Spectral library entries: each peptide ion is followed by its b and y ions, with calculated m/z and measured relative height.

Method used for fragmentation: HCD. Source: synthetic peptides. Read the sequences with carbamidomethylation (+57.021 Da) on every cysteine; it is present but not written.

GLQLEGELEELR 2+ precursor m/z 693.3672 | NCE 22
171.11	12	b2
175.12	7	y1
288.20	7	y2
299.17	58	b3
412.26	24	b4
417.25	13	y3
487.74	1	y8++
541.30	36	b5
544.29	1	y9++
546.29	21	y4
598.32	6	b6
608.31	52	y10++
659.37	21	y5
664.86	3	y11++
727.36	9	b7
788.41	11	y6
840.45	9	b8
845.44	100	y7
969.49	5	b9
974.48	65	y8
1087.56	60	y9
1098.53	4	b10
1211.62	5	b11
1215.62	5	y10

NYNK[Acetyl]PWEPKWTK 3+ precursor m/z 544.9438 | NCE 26
147.11	7	y1
248.16	6	y2
278.11	25	b2
330.20	16	y5++
392.16	5	b3
434.24	5	y3
487.76	7	y7++
536.28	84	y8++
562.26	6	b4
621.34	61	y9++
659.39	35	y5
678.36	100	y10++
759.89	25	y11++
788.43	11	y6
974.51	8	y7
1071.56	82	y8

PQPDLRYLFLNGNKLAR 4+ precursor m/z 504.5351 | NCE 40
175.12	100	y1
226.12	91	b2
244.17	5	y4++
246.16	34	y2
301.19	3	y5++
323.17	9	b3
329.70	9	y6++
359.24	61	y3
386.72	11	y7++
435.73	3	b7++
443.27	8	y8++
487.34	25	y4
492.27	10	b8++
526.65	16	y13+++
597.34	13	y15+++
601.38	20	y5
658.40	50	y6
707.38	4	b6
707.88	6	b12++
772.44	65	y7
789.47	14	y13++
846.98	11	y14++
870.45	6	b7
885.53	16	y8
1032.59	6	y9

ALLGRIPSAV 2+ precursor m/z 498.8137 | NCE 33
118.09	11	y1
185.13	27	b2
189.12	7	y2
373.21	11	y4
406.75	2	y8++
486.29	1	y5
511.34	10	b5
624.42	9	b6
642.39	2	y6
699.41	54	y7
808.50	10	b8
812.50	100	y8
879.54	11	b9
925.58	2	y9

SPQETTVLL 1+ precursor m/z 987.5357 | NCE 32
185.09	21	b2
245.19	6	y2
313.15	30	b3
442.19	100	b4
543.24	43	b5
644.29	22	b6
743.36	17	b7
856.44	6	b8

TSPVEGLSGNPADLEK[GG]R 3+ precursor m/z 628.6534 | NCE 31
175.12	10	y1
189.09	25	b2
209.13	1	y2++
286.14	4	b3
330.20	3	y4++
385.21	5	b4
387.71	2	y5++
417.26	22	y2
471.75	94	y7++
514.25	4	b5
528.78	3	y8++
546.30	28	y3
557.29	2	y9++
571.27	2	b6
600.80	7	y10++
657.34	5	y11++
659.38	35	y4
684.36	5	b7
685.85	8	y12++
750.38	11	y13++
771.39	1	b8
774.41	100	y5
799.91	4	y14++
845.45	25	y6
848.44	27	y15++
855.42	2	b16++
891.95	1	y16++
942.50	68	y7
1039.51	2	b11
1056.54	4	y8
1113.56	8	y9
1200.60	11	y10
1313.68	1	y11
1370.70	3	y12
1499.74	2	y13

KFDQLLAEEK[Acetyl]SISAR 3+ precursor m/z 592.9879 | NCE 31
175.12	14	y1
246.16	3	y2
333.19	36	y3
352.21	8	y6++
446.27	30	y4
519.26	6	b4
533.30	100	y5
632.34	31	b5
703.41	36	y6
745.42	24	b6
816.46	19	b7
832.45	25	y7
945.50	12	b8
961.49	16	y8
1032.53	15	y9
1074.55	12	b9